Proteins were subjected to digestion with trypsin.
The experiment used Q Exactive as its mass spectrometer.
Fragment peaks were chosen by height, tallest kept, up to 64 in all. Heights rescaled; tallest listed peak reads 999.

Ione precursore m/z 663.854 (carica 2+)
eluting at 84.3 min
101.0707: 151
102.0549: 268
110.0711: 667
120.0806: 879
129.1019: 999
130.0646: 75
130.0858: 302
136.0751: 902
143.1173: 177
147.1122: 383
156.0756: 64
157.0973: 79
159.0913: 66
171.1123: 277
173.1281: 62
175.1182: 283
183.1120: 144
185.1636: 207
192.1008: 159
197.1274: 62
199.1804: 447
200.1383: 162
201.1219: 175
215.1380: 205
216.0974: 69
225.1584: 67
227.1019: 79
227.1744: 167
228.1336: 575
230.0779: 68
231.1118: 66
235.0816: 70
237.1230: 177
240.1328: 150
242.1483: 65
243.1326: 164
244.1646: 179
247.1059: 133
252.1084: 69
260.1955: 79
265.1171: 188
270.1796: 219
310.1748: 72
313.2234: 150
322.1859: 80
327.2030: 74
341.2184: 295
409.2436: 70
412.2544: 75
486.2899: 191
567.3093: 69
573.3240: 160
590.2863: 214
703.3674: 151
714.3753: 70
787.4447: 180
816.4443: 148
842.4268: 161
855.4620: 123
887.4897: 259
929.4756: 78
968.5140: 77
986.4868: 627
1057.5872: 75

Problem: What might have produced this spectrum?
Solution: GGIIGSGAFGTVYK (prob. 99%)

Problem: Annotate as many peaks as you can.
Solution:
immonium F	120.0806
y1-H2O	129.1019
y1-NH3	130.0858
immonium Y	136.0751
y1	147.1122
a3	200.1383
internal SGA	216.0974
b3	228.1336
y2	310.1748
a4	313.2234
b4	341.2184
y3	409.2436
y5	567.3093
y6	714.3753
y8	842.4268
y9	929.4756
y10	986.4868

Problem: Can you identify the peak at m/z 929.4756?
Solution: m/z 929.4756 is identified as y9, representing the last 9 residues (SGAFGTVYK), charge 1+.

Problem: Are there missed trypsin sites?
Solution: Missed cleavages: none.

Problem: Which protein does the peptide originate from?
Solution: Receptor protein-tyrosine kinase (MEDL_55070, A0A8S3UNZ7), residues 845 to 858.